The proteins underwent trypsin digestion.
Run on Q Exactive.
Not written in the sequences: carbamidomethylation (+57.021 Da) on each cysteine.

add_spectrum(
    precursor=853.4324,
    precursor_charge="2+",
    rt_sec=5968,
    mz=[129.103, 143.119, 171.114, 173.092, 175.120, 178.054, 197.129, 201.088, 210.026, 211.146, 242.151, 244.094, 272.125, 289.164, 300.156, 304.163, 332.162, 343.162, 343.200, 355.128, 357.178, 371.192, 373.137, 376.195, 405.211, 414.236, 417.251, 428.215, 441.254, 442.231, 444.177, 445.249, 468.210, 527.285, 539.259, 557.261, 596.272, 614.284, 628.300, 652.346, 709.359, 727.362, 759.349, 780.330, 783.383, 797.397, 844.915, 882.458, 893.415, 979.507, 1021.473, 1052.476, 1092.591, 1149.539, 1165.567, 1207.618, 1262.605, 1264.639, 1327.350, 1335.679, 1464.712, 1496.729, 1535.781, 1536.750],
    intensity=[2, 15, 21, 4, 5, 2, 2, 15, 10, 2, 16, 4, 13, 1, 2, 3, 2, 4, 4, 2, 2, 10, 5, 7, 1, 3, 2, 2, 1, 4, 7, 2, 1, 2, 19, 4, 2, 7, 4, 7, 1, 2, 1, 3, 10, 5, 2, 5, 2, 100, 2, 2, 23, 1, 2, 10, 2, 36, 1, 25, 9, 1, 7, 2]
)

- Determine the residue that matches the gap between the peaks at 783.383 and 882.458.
  The interval measures 99.075 and matches valine (V), residue mass 99.068.

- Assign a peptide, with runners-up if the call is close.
  AVAEAGDLPVMIYSNR
Est. probability: 99%
Lower-ranked matches: nothing close

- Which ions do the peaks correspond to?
  175.120 [y1], 289.164 [y2], 376.195 [y3], 539.259 [y4], 652.346 [y5], 783.383 [y6], 882.458 [y7], 979.507 [y8], 1092.591 [y9], 1207.618 [y10], 1264.639 [y11], 1335.679 [y12], 1464.712 [y13], 171.114 [b2], 242.151 [b3], 371.192 [b4], 442.231 [b5], 614.284 [b7], 727.362 [b8], 596.272 [b7-H2O], 709.359 [b8-H2O], 143.119 [a2], 343.200 [a4], 414.236 [a5], 844.915 [p-NH3(2+)], 173.092 [internal AE-CO], 197.129 [internal PV], 201.088 [internal AE], 211.146 [internal LP], 244.094 [internal AGD], 272.125 [internal AEA], 300.156 [internal VAE], 357.178 [internal AGDL], 373.137 [internal EAGD], 441.254 [internal LPVM]

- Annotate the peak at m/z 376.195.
  That peak, m/z 376.195, is y3: the last 3 residues (SNR), charge 1+.

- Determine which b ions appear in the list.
  b2, b3, b4, b5, b7 and b8.